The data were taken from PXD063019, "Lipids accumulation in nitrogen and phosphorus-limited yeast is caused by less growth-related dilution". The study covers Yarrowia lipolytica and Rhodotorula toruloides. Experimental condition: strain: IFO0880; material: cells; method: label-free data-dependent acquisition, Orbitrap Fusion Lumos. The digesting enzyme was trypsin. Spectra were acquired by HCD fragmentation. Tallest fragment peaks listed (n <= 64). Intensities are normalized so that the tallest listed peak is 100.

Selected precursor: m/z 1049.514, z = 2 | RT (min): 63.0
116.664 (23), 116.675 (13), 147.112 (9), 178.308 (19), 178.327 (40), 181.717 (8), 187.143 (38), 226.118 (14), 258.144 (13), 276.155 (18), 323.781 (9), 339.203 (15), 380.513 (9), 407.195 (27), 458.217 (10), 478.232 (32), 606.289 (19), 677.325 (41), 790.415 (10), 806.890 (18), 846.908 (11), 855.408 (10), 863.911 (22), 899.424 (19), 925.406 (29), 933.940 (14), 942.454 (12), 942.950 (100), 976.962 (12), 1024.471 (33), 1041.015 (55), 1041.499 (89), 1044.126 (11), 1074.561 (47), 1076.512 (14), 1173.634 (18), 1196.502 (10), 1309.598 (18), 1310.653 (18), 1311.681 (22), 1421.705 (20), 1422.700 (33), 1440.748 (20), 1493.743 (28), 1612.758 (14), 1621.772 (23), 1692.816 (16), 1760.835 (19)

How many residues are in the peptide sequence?
20 amino acid residues.

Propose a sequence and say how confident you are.
1) TISANGDEHVGNLIAQAMEK (99%)

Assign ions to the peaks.
147.11  y1
187.14  a2
258.14  y2-H2O
276.16  y2
407.20  y3
478.23  y4
606.29  y5
677.33  y6
790.42  y7
925.41  b9
933.94  y18-NH3++
942.45  y18++
1024.47  b10
1041.02  precursor-NH3++
1074.56  y10
1173.63  y11
1421.71  b14
1422.70  y13-NH3

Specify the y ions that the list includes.
y1, y2, y3, y4, y5, y6, y7, y10, y11 and y18.

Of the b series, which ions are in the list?
b9, b10 and b14.

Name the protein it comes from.
Chaperonin Cpn60/TCP-1 family (Rt10032_c09g3868, A0A511KHJ6, Rhodotorula toruloides), residues 203 to 222; the same sequence is also encoded elsewhere (other genes: 3).

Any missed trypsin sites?
Count: 0.